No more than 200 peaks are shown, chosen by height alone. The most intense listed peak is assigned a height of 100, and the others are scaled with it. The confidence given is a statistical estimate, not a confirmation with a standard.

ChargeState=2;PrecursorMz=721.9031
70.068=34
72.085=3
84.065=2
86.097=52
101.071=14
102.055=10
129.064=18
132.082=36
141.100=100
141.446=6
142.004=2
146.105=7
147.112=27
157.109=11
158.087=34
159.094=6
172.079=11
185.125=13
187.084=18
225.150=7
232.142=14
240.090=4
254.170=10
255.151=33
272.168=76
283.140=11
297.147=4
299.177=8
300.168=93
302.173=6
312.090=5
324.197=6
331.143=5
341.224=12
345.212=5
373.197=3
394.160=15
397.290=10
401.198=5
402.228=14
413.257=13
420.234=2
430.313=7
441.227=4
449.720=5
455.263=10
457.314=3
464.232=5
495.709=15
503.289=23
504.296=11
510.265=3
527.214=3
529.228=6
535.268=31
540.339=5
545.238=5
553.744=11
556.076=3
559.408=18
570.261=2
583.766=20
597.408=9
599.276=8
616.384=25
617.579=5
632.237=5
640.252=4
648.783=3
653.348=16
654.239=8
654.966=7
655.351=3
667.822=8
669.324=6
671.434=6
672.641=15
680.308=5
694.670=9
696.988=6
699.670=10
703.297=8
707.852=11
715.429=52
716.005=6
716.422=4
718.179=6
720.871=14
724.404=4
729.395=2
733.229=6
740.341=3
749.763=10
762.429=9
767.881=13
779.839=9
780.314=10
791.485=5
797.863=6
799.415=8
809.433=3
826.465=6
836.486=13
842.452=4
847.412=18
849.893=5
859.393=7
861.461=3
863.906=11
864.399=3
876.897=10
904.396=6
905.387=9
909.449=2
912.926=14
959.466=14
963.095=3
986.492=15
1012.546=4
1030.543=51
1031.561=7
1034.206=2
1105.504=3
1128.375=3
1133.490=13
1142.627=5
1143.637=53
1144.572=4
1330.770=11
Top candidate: LWIADEVLTGLGR
Confidence in the match: high
Mods: none
Elemental formula: C66H107N17O19
Calculated monoisotopic mass: 1441.7929 Da
Cleavages seen: 8 of 12
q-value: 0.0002
Protein: Ornithine aminotransferase, mitochondrial (410582, A0A7M7IW91)
Position in protein: 309-321
Specificity: one end was not made by the enzyme
Peak identities: 86.097 = imm L/I | 102.055 = imm E | 157.109 = y1-18 | 158.087 = y1-17 | 159.094 = imm W | 232.142 = y2 | 272.168 = a2 | 300.168 = b2 | 345.212 = y3 | 402.228 = y4 | 413.257 = b3 | 503.289 = y5 | 504.296 = y5 iso1 | 616.384 = y6 | 715.429 = y7 | 716.422 = y7 iso1 | 809.433 = b7-18 | 826.465 = y8-18 | 1012.546 = y10-18 | 1030.543 = y10 | 1031.561 = y10 iso1 | 1143.637 = y11

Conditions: The sample is from Apis mellifera. Protease used: trypsin.